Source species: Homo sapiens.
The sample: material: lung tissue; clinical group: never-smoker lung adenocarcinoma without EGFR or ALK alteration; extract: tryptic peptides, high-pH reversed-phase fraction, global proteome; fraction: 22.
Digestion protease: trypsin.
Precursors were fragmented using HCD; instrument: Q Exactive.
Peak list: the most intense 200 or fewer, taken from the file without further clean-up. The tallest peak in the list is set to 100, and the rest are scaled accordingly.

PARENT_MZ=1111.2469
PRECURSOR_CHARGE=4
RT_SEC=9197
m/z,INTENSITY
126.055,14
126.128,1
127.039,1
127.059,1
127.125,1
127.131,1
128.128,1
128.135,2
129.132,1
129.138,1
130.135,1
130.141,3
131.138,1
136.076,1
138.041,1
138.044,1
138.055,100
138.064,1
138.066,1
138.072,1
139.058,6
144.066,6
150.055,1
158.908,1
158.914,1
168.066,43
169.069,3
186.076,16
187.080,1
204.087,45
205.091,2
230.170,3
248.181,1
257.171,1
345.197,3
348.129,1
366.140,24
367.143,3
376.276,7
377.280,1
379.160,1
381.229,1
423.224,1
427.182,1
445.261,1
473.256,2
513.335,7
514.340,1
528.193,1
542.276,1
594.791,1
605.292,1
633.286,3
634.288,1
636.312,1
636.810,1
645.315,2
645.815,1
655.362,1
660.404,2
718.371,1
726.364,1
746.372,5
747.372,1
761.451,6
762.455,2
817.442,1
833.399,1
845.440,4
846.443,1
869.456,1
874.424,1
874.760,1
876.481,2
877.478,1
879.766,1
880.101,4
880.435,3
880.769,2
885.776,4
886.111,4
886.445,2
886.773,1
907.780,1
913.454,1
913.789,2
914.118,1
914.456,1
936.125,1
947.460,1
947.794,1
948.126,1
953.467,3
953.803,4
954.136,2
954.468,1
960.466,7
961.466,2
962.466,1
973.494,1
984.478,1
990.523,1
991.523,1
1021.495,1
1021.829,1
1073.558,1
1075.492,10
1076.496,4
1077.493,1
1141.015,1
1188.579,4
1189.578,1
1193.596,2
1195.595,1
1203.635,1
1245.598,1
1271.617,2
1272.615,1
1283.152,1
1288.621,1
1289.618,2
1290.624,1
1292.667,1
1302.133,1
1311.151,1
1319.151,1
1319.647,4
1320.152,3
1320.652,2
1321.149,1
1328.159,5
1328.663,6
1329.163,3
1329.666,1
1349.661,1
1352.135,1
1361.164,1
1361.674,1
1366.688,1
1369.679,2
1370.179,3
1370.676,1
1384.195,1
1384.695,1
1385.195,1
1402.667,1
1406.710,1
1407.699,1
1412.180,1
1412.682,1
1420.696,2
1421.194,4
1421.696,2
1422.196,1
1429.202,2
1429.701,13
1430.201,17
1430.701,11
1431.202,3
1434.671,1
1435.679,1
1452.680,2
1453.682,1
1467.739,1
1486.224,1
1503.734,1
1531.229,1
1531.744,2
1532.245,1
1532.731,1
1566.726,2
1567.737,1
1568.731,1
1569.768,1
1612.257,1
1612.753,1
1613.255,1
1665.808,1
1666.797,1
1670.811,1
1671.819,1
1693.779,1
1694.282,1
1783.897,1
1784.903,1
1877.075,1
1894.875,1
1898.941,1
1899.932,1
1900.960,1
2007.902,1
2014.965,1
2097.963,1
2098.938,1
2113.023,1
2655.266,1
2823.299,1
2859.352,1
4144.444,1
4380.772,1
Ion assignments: 376.276 y1, 513.335 y2, 660.404 y3, 761.451 y4, 876.481 y5, 990.523 y6, 345.197 b1, 473.256 b2, 633.286 b3, 746.372 b4, 845.440 b5, 960.466 b6, 1075.492 b7, 1188.579 b8, 1289.618 b9, 1452.680 b10, 1566.726 b11, 1665.808 b12, 1271.617 b9-H2O, 605.292 a3, 718.371 a4, 817.442 a5, 138.055 oxonium HexNAc fragment, 144.066 oxonium HexNAc fragment, 168.066 oxonium HexNAc-2H2O, 186.076 oxonium HexNAc-H2O, 204.087 oxonium HexNAc, 366.140 oxonium HexHexNAc, 885.776 Y0+++, 953.467 Y1+++, 1328.159 Y0++, 1429.701 Y1++, 1531.229 Y2++, 379.160 int. TYN, 136.076 immonium Y, 230.170 cleaved tag, 126.128 reporter, 127.125 reporter, 127.131 reporter, 128.128 reporter, 128.135 reporter, 129.132 reporter, 129.138 reporter, 130.135 reporter, 130.141 reporter, 131.138 reporter, 169.069 oxonium HexNAc-2H2O iso1, 187.080 oxonium HexNAc-H2O iso1, 205.091 oxonium HexNAc iso1, 367.143 oxonium HexHexNAc iso1, 377.280 y1 iso1, 514.340 y2 iso1, 634.288 b3 iso1, 747.372 b4 iso1, 762.455 y4 iso1, 846.443 b5 iso1, 877.478 y5 iso1, 886.111 Y0+++ iso1, 886.445 Y0+++ iso2, 886.773 Y0+++ iso3, 953.803 Y1+++ iso1, 954.136 Y1+++ iso2, 954.468 Y1+++ iso3, 961.466 b6 iso1, 962.466 b6 iso2, 991.523 y6 iso1, 1076.496 b7 iso1, 1077.493 b7 iso2, 1189.578 b8 iso1, 1272.615 b9-H2O iso1, 1290.624 b9 iso1, 1328.663 Y0++ iso1, 1329.163 Y0++ iso2, 1329.666 Y0++ iso3, 1430.201 Y1++ iso1, 1430.701 Y1++ iso2, 1431.202 Y1++ iso3, 1453.682 b10 iso1, 1567.737 b11 iso1, 1568.731 b11 iso2
Hits:
1) [+229.1629]-DQC[+57.0215]IVDDITYNVN[+1784.6344]DTFHK[+229.1629] at M+2 - 90%
PTMs: a TMT 6/10/11-plex tag on the N-terminus, carbamidomethylation on C3, an N-glycan of composition HexNAc4Hex6 on N13 and a TMT 6/10/11-plex tag on K18
Monoisotopic mass: 4438.9396 Da
Intensity explained: 78%
Residues the ladder does not order: none